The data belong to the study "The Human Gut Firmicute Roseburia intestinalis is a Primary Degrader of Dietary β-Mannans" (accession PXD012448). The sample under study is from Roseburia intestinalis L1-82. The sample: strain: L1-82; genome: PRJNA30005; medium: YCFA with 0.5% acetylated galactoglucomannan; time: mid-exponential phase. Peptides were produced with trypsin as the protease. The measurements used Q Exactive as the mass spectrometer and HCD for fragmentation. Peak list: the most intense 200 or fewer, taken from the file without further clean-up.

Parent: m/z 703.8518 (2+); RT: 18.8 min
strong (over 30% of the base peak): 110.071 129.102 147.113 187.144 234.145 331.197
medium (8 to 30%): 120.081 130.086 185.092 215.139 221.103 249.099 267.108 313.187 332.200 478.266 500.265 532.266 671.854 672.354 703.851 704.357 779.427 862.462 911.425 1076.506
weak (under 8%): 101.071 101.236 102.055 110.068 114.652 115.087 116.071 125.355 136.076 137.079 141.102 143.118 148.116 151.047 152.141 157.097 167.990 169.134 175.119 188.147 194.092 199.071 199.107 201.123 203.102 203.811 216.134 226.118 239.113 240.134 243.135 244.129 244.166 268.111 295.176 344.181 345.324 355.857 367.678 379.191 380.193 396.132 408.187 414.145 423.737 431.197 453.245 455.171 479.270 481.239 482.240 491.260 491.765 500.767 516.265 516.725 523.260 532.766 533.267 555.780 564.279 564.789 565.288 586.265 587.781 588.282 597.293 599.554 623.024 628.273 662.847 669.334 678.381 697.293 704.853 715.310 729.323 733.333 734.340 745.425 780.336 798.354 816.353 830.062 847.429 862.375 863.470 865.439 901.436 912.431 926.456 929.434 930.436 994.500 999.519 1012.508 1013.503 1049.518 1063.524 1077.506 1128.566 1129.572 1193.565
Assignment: TIEHM(+15.99)TSLFPSK
ID confidence: 0.99
PTMs: oxidation on M5
Elemental formula: C62H99N15O20S
Error: -1.5 ppm
Share of listed intensity explained: 84%
Bonds covered: 10 of 11
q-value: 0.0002
Protein match: Diaminopimelate epimerase (dapF, C7GD72)
Protein's organism: Roseburia intestinalis
Observed mass: 1405.689 Da
Stretches of unproven order: T1-I2
Ions assigned:
| m/z | ion |
|---|---|
| 102.055 | imm. E |
| 110.071 | imm. H |
| 120.081 | imm. F |
| 129.102 | y1-18 |
| 130.086 | y1-17 |
| 147.113 | y1 |
| 148.116 | y1 M+1 |
| 157.097 | int(PS-28) |
| 185.092 | int(PS) |
| 187.144 | a2 |
| 188.147 | a2 M+1 |
| 201.123 | int(SL) |
| 215.139 | b2 |
| 216.134 | y2-18 |
| 234.145 | y2 |
| 239.113 | int(EH-28) |
| 243.135 | int(IE) |
| 249.099 | int(EH-18) |
| 267.108 | int(EH) |
| 268.111 | int(EH) M+1 |
| 313.187 | y3-18 |
| 331.197 | y3 |
| 332.200 | y3 M+1 |
| 344.181 | b3 |
| 380.193 | int(IEH) |
| 396.132 | int(EHM(+15.99)-18) |
| 414.145 | int(EHM(+15.99)) |
| 453.245 | a4 |
| 478.266 | y4 |
| 479.270 | y4 M+1 |
| 481.239 | b4 |
| 482.240 | b4 M+1 |
| 500.265 | y9-64^2+ |
| 500.767 | y9-64^2+ M+1 |
| 523.260 | y9-18^2+ |
| 532.266 | y9^2+ |
| 532.766 | y9^2+ M+1 |
| 533.267 | y9^2+ M+2 |
| 564.279 | b5-64 |
| 587.781 | y10-18^2+ |
| 588.282 | y10-18^2+ M+1 |
| 628.273 | b5 |
| 671.854 | precursor-64^2+ |
| 672.354 | precursor-64^2+ M+1 |
| 678.381 | y6 |
| 703.851 | precursor^2+ |
| 704.357 | precursor^2+ M+1 |
| 704.853 | precursor^2+ M+2 |
| 729.323 | b6 |
| 779.427 | y7 |
| 816.353 | b7 |
| 862.462 | y8-64 |
| 863.470 | y8-64 M+1 |
| 865.439 | b8-64 |
| 911.425 | b8-18 |
| 912.431 | b8-18 M+1 |
| 926.456 | y8 |
| 929.434 | b8 |
| 930.436 | b8 M+1 |
| 999.519 | y9-64 |
| 1012.508 | b9-64 |
| 1013.503 | b9-64 M+1 |
| 1063.524 | y9 |
| 1076.506 | b9 |
| 1077.506 | b9 M+1 |
| 1128.566 | y10-64 |
| 1129.572 | y10-64 M+1 |